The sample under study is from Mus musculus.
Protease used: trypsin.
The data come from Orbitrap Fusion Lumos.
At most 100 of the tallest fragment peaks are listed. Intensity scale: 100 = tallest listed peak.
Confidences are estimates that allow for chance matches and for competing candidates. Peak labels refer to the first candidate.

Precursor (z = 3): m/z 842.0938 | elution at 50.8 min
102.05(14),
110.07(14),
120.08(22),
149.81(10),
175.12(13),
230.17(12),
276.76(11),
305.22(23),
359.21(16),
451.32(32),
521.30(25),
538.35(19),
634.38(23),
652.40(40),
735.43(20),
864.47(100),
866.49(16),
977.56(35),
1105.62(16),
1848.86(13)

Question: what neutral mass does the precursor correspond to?
A neutral mass of 2523.260 Da follows from (m/z − 1.00728) × 3.

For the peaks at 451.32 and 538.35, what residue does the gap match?
Gap of 87.03 observed, consistent with residue mass 87.03 for serine (S).

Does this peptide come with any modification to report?
Yes, the peptide has a TMTpro tag on the N-terminus, carbamidomethylation on C8 and a TMTpro tag on K16.

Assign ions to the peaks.
451.32 = y1, 538.35 = y2, 652.40 = y3, 866.49 = y5, 521.30 = b2, 634.38 = b3, 735.43 = b4, 864.47 = b5, 977.56 = b6, 1105.62 = b7, 102.05 = imm. E, 120.08 = imm. F, 305.22 = intact tag

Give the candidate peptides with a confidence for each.
[+304.2071]-TDLTEIQC[+57.0215]DMFDVNSK[+304.2071] - firm, 99%

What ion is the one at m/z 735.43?
m/z 735.43 represents b4, namely the first 4 residues (TDLT), charge 1+.

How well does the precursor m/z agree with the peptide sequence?
The expected m/z is 842.0900, making the error +4.5 ppm.

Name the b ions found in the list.
b2, b3, b4, b5, b6 and b7.

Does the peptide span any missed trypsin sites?
Missed cleavages: none.